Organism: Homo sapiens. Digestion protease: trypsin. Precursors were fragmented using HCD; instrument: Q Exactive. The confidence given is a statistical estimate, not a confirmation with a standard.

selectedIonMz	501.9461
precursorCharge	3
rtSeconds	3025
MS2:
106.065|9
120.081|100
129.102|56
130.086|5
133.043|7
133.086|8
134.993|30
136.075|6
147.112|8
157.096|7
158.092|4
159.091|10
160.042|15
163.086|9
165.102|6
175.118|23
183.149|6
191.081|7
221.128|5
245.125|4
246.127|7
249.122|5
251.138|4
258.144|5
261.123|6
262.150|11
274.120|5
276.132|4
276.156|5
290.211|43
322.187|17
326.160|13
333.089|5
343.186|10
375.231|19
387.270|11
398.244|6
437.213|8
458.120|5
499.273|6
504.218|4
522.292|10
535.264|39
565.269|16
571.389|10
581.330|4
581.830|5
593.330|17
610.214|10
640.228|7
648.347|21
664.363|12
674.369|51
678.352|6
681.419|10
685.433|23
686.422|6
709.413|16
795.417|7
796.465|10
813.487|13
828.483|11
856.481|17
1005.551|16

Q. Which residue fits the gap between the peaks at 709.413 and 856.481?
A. The distance between the peaks is 147.068, which fits the residue mass of phenylalanine (F), 147.068.

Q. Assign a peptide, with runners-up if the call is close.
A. GVWRPIFLC[Carbamidomethyl]ISR (0.99)

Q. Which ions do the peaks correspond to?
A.
ion	m/z
F immonium	120.081
a2	129.102
y10++	674.369
y4	535.264
y1	175.118
y5	648.347
y3	375.231
b7	856.481
y8	1005.551
b6	709.413
a7	828.483
y2	262.150
internal WR	343.186
a6	681.419
W immonium	159.091
b2	157.096
y6	795.417
C(cam) immonium	133.043
internal LC[Carbamidomethyl]-CO	246.127
b4	499.273
internal LC[Carbamidomethyl]	274.120
y9++ 13C	581.830
y9++	581.330
y2-NH3	245.125
y1-NH3	158.092

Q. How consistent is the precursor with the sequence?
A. Calculated m/z: 501.9466; error: -1.0 ppm.

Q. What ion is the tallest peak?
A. Assignment for m/z 120.081: F immonium, i.e. the immonium ion of phenylalanine.

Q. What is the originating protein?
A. ADAMTS-like protein 4 (ADAMTSL4, Q6UY14), residues 683 to 694.

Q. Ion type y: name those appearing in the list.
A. y1, y2, y3, y4, y5, y6, y8, y9 and y10.